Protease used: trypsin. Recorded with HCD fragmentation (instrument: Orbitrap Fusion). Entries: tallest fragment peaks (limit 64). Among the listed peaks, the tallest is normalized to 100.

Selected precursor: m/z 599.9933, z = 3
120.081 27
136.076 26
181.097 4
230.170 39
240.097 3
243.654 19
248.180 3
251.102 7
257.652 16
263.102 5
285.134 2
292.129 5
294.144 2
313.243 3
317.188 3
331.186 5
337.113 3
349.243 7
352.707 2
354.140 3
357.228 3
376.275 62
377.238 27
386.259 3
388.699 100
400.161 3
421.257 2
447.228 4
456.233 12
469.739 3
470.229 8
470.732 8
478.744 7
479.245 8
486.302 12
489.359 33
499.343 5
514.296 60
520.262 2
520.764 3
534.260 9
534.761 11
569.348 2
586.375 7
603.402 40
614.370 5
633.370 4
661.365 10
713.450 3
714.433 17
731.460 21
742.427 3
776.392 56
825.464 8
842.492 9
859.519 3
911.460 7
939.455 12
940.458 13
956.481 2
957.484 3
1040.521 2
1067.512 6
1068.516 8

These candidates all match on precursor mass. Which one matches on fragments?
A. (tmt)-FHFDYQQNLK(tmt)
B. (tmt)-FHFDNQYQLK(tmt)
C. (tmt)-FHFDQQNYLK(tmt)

(tmt)-FHFDYQQNLK(tmt), candidate A.

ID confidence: 0.99
Matched peaks:
388.70: b4^2+
376.28: y1
514.30: b2
776.39: b4
603.40: y3
230.17: intact tag
489.36: y2
120.08: F immonium
377.24: b1
136.08: Y immonium
731.46: y4
714.43: y4-NH3
257.65: b2^2+
940.46: b5 iso1
939.46: b5
486.30: a2
534.76: b6^2+ iso1
661.37: b3
842.49: y5-NH3
534.26: b6^2+
470.73: b5^2+ iso1
470.23: b5^2+
1068.52: b6 iso1
911.46: a5
349.24: a1
586.38: y3-NH3
1067.51: b6
331.19: b3^2+
292.13: int. YQ
263.10: int. FD
633.37: a3
400.16: int. HFD
859.52: y5
713.45: y4-H2O
285.13: int. HF